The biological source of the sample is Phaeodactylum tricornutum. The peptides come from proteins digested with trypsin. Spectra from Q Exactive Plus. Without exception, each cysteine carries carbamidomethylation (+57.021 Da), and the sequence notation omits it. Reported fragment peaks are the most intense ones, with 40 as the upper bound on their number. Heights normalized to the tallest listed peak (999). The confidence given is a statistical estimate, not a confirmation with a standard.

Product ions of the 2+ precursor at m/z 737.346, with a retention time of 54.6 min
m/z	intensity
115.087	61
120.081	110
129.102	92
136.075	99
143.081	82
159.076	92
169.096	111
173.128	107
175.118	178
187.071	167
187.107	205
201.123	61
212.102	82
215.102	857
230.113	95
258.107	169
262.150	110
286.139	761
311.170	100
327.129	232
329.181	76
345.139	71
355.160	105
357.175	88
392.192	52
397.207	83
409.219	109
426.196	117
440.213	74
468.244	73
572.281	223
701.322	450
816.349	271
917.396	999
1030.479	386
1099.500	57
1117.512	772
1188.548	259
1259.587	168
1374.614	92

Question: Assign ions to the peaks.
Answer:
* 175.118 = y1
* 262.150 = y2
* 409.219 = y3
* 572.281 = y4
* 701.322 = y5
* 816.349 = y6
* 917.396 = y7
* 1030.479 = y8
* 1117.512 = y9
* 1188.548 = y10
* 1259.587 = y11
* 1374.614 = y12
* 215.102 = b2
* 286.139 = b3
* 357.175 = b4
* 392.192 = y3-NH3
* 1099.500 = y9-H2O
* 426.196 = b5-H2O
* 187.107 = a2
* 329.181 = a4
* 115.087 = internal-AA-CO
* 143.081 = internal-AA
* 159.076 = internal-AS
* 173.128 = internal-SI-CO
* 187.071 = internal-DA
* 201.123 = internal-SI
* 212.102 = internal-AAS-H2O
* 230.113 = internal-AAS
* 258.107 = internal-DAA
* 345.139 = internal-DAAS
* 120.081 = imm F
* 136.075 = imm Y

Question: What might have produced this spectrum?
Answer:
1. VDAASITDEYFSR (confidence 99%)